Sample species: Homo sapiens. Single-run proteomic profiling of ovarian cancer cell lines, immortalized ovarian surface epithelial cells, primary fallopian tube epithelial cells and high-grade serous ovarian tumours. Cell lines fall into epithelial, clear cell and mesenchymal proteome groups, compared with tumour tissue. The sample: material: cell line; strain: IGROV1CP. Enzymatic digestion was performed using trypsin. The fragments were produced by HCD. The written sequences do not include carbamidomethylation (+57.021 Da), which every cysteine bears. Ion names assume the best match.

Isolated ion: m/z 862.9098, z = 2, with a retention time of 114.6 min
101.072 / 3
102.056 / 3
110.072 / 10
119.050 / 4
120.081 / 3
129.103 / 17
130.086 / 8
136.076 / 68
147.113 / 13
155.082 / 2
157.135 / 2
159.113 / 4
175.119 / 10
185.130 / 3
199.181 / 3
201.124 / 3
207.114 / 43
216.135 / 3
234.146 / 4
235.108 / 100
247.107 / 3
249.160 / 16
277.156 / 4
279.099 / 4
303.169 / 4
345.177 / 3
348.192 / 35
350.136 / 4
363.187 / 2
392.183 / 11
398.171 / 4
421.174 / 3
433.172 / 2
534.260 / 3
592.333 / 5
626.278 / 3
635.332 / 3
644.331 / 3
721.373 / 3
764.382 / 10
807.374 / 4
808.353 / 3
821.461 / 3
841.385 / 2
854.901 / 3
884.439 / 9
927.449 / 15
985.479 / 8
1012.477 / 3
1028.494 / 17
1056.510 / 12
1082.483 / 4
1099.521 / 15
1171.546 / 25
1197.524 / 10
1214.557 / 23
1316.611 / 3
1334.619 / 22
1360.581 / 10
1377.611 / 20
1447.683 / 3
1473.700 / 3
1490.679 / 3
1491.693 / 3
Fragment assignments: 147.113: y1, 234.146: y2, 363.187: y3, 635.332: y5, 764.382: y6, 927.449: y7, 1028.494: y8, 1099.521: y9, 1214.557: y10, 1377.611: y11, 1490.679: y12, 235.108: b2, 348.192: b3, 626.278: b5, 1491.693: b12, 129.103: y1-H2O, 130.086: y1-NH3, 216.135: y2-H2O, 345.177: y3-H2O, 1082.483: y9-NH3, 1197.524: y10-NH3, 1360.581: y11-NH3, 1473.700: y12-NH3, 207.114: a2, 157.135: internal-AL-CO, 185.130: internal-AL, 249.160: internal-LY-CO, 277.156: internal-LY, 279.099: internal-YD, 350.136: internal-YDA, 392.183: internal-LYD, 102.056: immonium E, 136.076: immonium Y
Matches:
1. YALYDATYETK[+43.0058]ESK | high, 95%
Modified residues: carbamylation on K11; Chemical formula: C77H113N17O28; Monoisotopic mass: 1723.7941 Da; Backbone bonds with an ion: 11 of 13